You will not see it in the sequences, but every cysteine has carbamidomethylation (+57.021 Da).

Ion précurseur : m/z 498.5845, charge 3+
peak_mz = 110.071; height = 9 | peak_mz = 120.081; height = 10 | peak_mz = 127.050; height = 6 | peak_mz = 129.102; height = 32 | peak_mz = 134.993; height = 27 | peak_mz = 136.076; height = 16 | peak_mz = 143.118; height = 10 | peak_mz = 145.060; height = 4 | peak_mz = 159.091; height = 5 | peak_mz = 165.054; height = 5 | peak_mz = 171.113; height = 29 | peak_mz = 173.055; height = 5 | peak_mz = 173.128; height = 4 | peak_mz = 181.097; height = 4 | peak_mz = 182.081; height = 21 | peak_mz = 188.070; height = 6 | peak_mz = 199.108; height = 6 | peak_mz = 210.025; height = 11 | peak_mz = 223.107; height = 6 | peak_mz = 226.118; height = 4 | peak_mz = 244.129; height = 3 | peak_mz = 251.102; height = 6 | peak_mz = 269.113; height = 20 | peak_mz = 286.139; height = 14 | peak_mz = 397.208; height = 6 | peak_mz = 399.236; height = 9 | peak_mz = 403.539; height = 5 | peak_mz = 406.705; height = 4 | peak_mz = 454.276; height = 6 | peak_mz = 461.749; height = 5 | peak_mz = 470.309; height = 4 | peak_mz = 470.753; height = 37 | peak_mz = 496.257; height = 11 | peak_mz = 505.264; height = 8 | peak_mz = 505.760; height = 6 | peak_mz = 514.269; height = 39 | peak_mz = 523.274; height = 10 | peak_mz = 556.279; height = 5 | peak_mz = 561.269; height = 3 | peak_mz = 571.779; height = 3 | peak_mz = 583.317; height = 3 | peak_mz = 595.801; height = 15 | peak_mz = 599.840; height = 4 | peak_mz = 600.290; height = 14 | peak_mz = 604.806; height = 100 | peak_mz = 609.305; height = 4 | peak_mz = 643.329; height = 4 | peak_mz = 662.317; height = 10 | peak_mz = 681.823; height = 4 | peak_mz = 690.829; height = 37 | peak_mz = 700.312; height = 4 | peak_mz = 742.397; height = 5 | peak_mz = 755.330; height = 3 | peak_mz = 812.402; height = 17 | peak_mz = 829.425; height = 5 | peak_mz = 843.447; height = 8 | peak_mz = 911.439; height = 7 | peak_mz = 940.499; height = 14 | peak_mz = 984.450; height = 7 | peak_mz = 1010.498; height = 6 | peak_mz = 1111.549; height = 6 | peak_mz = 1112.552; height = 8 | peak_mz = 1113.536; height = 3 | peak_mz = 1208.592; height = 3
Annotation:
182.081	y1 +Y
269.113	y2 +S
397.208	y3 +K
199.108	y3++
755.330	y6 +WGD
911.439	y7 +R
1010.498	y8 +V
505.760	y8++
1111.549	y9 +T
556.279	y9++
1208.592	y10 +P
604.806	y10++
403.539	y10+++
662.317	y11++ +D
690.829	y12++ +G
171.113	b2 +IG
286.139	b3 +D
251.102	y2-H2O
595.801	y10-H2O++
681.823	y12-H2O++
143.118	a2
145.060	GD-CO internal
173.055	GD internal
244.129	DK internal
454.276	PTVR internal
136.076	immonium Y
159.091	immonium W
1112.552	y9 isotope
Assignment: IGDPTVRWGDKSY
Assignment confidence: secure
Modified residues: none
Molecular formula: C67H100N18O21
Precursor mass error: +0.4 ppm
Explained intensity: 51%
Backbone bonds with an ion: 10 of 12
Species: Homo sapiens
Precursor neutral mass: 1492.732 Da
Residues the ladder does not order: W8-D10

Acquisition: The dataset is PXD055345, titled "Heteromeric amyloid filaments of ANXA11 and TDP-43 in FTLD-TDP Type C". Sample: Homo sapiens. Enzyme: chymotrypsin. Recorded with HCD fragmentation (instrument: Q Exactive Plus).